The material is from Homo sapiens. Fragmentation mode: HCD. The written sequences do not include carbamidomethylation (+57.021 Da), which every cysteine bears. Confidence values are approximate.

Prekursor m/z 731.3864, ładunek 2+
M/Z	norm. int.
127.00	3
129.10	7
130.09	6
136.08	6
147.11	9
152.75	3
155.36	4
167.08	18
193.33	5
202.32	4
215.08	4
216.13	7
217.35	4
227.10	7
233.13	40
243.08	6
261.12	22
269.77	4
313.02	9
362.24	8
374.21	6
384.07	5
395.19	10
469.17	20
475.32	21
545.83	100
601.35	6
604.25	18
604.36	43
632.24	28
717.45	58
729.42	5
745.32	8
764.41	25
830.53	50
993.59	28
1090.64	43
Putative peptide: (pyro)-QMEPYLIELSKK (confidence 99%)
PTMs: cyclisation to pyroglutamate on the N-terminus
Chemical formula: C67H108N14O20S
Theoretical neutral mass: 1460.7585 Da
Matched intensity: 83%
Cleavages seen: 9 of 11
Protein: Diphthine--ammonia ligase (DPH6, Q7L8W6)
Protein positions: 182-193
Species: Homo sapiens
Order not fixed by the main ion series: Q1-M2, S10-K11
Peak identities:
m/z 545.83: y9 2+
m/z 717.45: y6
m/z 830.53: y7
m/z 1090.64: y9
m/z 604.36: y5
m/z 233.13: internal PY-CO
m/z 993.59: y8
m/z 632.24: b5
m/z 261.12: internal PY
m/z 475.32: y4
m/z 469.17: b4
m/z 147.11: y1
m/z 362.24: y3
m/z 745.32: b6
m/z 227.10: internal EP
m/z 129.10: y1-H2O
m/z 216.13: internal SK
m/z 601.35: y10-H2O 2+
m/z 130.09: y1-NH3
m/z 374.21: internal PYL
m/z 243.08: b2
m/z 136.08: imm. Y
m/z 729.42: internal PYLIEL
m/z 215.08: a2